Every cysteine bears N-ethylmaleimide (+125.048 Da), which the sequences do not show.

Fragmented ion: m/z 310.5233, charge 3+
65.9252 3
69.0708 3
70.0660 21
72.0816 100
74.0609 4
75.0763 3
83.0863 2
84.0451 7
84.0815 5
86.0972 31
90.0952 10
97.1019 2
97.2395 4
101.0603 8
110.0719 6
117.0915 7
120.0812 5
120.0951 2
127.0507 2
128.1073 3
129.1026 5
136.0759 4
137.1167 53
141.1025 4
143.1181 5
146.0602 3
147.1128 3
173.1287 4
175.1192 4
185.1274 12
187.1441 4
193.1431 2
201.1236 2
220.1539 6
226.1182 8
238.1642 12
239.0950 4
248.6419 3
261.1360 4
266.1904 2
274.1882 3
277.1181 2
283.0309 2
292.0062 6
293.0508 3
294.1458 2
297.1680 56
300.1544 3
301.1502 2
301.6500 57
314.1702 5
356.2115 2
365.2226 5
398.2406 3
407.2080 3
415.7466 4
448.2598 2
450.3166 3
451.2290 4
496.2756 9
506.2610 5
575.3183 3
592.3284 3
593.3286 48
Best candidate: VTK(+8)PPVDR(+10) 99%
PTMs: a heavy SILAC label on K3 and a heavy SILAC label on R8
Mass error: +2.1 ppm
Share of listed intensity explained: 48%
Cleavages seen: 6 of 7
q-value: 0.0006
Order taken from the database: P5-V6
Peak identities: {"70.0660": "immonium P", "72.0816": "immonium V", "74.0609": "immonium T", "173.1287": "a_2", "185.1274": "y_1", "201.1236": "b_2", "220.1539": "int TK(+8)-H2O", "238.1642": "int TK(+8)", "248.6419": "y_4++", "297.1680": "y_5++", "300.1544": "y_2", "365.2226": "y_6++", "415.7466": "y_7++", "496.2756": "y_4", "575.3183": "y_5-H2O", "593.3286": "y_5"}

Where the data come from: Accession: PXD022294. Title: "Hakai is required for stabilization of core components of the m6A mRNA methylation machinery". The sample is from Drosophila melanogaster. Sample conditions: strain: S2R+; material: cells; silac mix: Hakai knockdown (heavy) vs lacZ control knockdown (light), forward. Proteins were proteolysed with trypsin. These are HCD spectra acquired on Q Exactive Plus.